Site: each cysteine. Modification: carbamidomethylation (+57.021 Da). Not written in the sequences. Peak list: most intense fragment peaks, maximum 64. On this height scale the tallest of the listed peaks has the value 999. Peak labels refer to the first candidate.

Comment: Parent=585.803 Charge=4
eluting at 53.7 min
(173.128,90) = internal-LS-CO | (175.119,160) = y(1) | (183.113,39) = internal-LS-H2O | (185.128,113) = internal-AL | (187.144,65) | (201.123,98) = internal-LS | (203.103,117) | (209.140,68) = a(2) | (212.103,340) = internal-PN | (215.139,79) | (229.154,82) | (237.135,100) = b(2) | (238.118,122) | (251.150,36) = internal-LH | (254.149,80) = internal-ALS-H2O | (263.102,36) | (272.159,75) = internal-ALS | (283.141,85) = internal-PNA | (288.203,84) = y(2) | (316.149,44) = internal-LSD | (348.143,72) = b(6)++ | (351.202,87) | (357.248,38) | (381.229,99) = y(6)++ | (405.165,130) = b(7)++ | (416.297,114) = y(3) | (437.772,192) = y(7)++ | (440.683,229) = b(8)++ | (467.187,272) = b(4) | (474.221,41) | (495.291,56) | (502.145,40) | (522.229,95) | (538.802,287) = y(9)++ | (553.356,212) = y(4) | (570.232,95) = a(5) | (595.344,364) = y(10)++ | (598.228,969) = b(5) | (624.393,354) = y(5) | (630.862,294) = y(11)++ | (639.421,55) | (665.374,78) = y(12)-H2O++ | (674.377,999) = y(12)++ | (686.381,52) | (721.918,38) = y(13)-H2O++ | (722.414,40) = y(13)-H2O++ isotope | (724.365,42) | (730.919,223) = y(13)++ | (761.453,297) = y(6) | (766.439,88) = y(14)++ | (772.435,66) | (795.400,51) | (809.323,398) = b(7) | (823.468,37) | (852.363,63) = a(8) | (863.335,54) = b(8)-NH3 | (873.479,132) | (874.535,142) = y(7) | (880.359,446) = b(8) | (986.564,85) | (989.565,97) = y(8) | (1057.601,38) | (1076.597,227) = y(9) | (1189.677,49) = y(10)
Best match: HVDDMPNALSALSDLHAHKLR
Certainty: near certain, 99%
Other possibilities: none close
PTMs: none
Monoisotopic mass: 2339.1804 Da
Intensity explained: 85%
Backbone bonds with an ion: 18 of 20
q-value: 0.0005
Protein: Hemoglobin subunit alpha (HBA1, P69905)
Protein positions: 73-93
Organism: Homo sapiens
Specificity: one end was not made by the enzyme
Stretches of unproven order: H1-V2

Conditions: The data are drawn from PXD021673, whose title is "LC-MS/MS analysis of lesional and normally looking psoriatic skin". Taxon: Homo sapiens. Conditions of this sample: material: healthy skin; clinical group: healthy volunteer. enzyme=trypsin. Run on Q Exactive, fragmented with HCD.